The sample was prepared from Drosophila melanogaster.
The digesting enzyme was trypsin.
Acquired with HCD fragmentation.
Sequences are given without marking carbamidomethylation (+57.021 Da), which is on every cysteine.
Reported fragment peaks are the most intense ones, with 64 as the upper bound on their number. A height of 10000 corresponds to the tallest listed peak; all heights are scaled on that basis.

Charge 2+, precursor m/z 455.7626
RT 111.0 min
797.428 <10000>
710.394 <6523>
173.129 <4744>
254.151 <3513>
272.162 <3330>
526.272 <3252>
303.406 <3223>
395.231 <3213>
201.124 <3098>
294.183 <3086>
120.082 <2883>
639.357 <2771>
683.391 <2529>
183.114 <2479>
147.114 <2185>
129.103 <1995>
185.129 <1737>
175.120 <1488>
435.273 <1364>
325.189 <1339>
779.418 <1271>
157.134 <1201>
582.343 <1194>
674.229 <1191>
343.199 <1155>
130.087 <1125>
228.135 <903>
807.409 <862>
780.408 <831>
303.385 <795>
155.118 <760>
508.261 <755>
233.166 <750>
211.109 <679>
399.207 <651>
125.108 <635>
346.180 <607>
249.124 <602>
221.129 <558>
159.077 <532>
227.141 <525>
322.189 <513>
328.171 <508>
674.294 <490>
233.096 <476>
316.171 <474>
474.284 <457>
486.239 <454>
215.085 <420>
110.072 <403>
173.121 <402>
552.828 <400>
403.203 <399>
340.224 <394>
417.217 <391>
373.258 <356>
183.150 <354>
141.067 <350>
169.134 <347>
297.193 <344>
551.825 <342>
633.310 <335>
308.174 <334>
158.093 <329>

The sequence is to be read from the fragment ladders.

Precursor at m/z 455.7626 and 2+, hence neutral mass 909.511 Da.

Reading from the C-terminal end, the y series starts at water plus a proton (19.018):
y1 147.114: +128.096 = K
y2 294.183: +147.069 = F
y3 395.231: +101.048 = T
y4 526.272: +131.041 = M
y5 639.357: +113.085 = L/I
y6 710.394: +71.037 = A
y7 797.428: +87.034 = S
Going from the last y ion to the whole peptide (MH+): 113.09 = L/I

The b series is read from the N-terminus and starts from a proton (1.007):
b2 201.124: +200.117 = maybe L/I + S, or T + V; order not shown
b3 272.162: +71.038 = A

With a calculated mass of 909.499 Da, LSALMTFK is the matched peptide. Caveat: nothing in these steps tells L from I.

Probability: 90%
What each peak is: 120.08 (Imm-F), 129.10 (y(1)-H2O), 130.09 (y(1)-NH3), 141.07 (internal-SA-H2O), 147.11 (y(1)), 157.13 (internal-AL-CO), 159.08 (internal-SA), 173.13 (a(2)), 183.11 (b(2)-H2O), 185.13 (internal-AL), 201.12 (b(2)), 215.09 (internal-MT-H2O), 221.13 (internal-TF-CO), 233.10 (internal-MT), 249.12 (internal-TF), 254.15 (b(3)-H2O), 272.16 (b(3)), 294.18 (y(2)), 316.17 (internal-ALM), 328.17 (internal-LMT-H2O), 346.18 (internal-LMT), 395.23 (y(3)), 403.20 (internal-SALM), 417.22 (internal-ALMT), 508.26 (y(4)-H2O), 526.27 (y(4)), 639.36 (y(5)), 710.39 (y(6)), 779.42 (y(7)-H2O), 797.43 (y(7))